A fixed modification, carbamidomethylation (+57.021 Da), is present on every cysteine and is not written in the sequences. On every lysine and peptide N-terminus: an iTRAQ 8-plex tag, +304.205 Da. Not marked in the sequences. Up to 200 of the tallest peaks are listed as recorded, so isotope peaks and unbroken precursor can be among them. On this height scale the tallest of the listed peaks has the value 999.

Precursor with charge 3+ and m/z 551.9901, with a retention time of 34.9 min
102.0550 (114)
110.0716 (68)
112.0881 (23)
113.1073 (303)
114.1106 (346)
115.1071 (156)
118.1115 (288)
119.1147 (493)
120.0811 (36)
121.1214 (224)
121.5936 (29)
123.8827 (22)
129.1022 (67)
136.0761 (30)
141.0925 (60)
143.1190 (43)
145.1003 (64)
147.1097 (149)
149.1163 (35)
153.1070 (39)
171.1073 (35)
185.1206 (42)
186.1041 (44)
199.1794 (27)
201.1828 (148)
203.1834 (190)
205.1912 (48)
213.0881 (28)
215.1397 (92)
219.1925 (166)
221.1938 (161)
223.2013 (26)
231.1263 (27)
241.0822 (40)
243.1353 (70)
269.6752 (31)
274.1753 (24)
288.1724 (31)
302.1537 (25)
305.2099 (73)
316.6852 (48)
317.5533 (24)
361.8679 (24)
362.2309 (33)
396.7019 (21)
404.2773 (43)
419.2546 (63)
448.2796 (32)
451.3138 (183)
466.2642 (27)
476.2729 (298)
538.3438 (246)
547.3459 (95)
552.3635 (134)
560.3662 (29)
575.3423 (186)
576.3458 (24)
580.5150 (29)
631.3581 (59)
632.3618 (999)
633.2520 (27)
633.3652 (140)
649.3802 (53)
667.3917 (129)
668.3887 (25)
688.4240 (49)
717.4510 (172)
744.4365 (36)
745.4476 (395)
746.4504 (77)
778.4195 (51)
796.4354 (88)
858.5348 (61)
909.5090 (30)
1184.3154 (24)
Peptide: GGGVGIIEESK
Match probability: 0.99
Calculated monoisotopic mass: 1652.9559 Da
Mass error: -4.5 ppm
Explained intensity: 69%
Protein match: Prostaglandin reductase 2 (PTGR2, A0A452F659)
Residues: 76-86
Taxon: Capra hircus
Precursor neutral mass: 1652.948 Da
Specificity: one end was not made by the enzyme
Ions assigned: 102.0550 is imm E, 113.1073 is reporter, 114.1106 is reporter, 115.1071 is reporter, 118.1115 is reporter, 119.1147 is reporter, 121.1214 is reporter, 269.6752 is y_2^2, 305.2099 is whole tag, 362.2309 is b_1, 419.2546 is b_2, 448.2796 is a_3, 451.3138 is y_1, 476.2729 is b_3, 538.3438 is y_2, 547.3459 is a_4, 575.3423 is b_4, 576.3458 is b_4+i, 632.3618 is b_5, 633.3652 is b_5+i, 649.3802 is y_3-H2O, 667.3917 is y_3, 668.3887 is y_3+i, 717.4510 is a_6, 745.4476 is b_6, 746.4504 is b_6+i, 778.4195 is y_4-H2O, 796.4354 is y_4, 858.5348 is b_7, 909.5090 is y_5

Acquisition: The sample derives from Capra hircus. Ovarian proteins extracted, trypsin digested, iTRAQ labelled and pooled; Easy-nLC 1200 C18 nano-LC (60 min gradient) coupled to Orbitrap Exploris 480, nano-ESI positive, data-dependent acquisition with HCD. Sample conditions: strain: Anhui white goat; material: ovary; itraq mix: prepubertal and pubertal ovaries. The digestion used trypsin.